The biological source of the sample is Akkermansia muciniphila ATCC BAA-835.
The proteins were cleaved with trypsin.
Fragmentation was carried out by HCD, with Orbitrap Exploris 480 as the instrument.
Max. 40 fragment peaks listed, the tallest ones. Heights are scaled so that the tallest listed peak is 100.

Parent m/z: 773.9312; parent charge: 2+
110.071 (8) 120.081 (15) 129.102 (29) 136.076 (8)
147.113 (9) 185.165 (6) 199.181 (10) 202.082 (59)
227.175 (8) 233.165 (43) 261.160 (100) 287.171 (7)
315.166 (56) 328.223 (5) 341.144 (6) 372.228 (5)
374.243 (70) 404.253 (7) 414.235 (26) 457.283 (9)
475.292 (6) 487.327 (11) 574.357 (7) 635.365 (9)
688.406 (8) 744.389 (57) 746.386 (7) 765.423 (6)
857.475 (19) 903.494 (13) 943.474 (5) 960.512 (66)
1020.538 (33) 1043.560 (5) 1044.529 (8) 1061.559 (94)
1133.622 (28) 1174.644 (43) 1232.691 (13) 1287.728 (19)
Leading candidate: SNIVIYLPNESLGK
Conf.: 99%
Formula: C70H115N17O22 | Measured neutral mass: 1545.848 Da | Stretches of unproven order: S1-N2, P8-E10, S11-G13
What each peak is:
110.071 (8)[?] 120.081 (15)[?] 129.102 (29)[y1-H2O+] 136.076 (8)[imm Y]
147.113 (9)[y1+] 185.165 (6)[?] 199.181 (10)[?] 202.082 (59)[b2+]
227.175 (8)[?] 233.165 (43)[?] 261.160 (100)[?] 287.171 (7)[a3+]
315.166 (56)[b3+] 328.223 (5)[?] 341.144 (6)[int(PNE)] 372.228 (5)[?]
374.243 (70)[?] 404.253 (7)[y4+] 414.235 (26)[b4+] 457.283 (9)[?]
475.292 (6)[?] 487.327 (11)[?] 574.357 (7)[?] 635.365 (9)[?]
688.406 (8)[?] 744.389 (57)[y7+] 746.386 (7)[?] 765.423 (6)[?]
857.475 (19)[y8+] 903.494 (13)[?] 943.474 (5)[?] 960.512 (66)[?]
1020.538 (33)[y9+] 1043.560 (5)[?] 1044.529 (8)[?] 1061.559 (94)[?]
1133.622 (28)[y10+] 1174.644 (43)[?] 1232.691 (13)[y11+] 1287.728 (19)[?]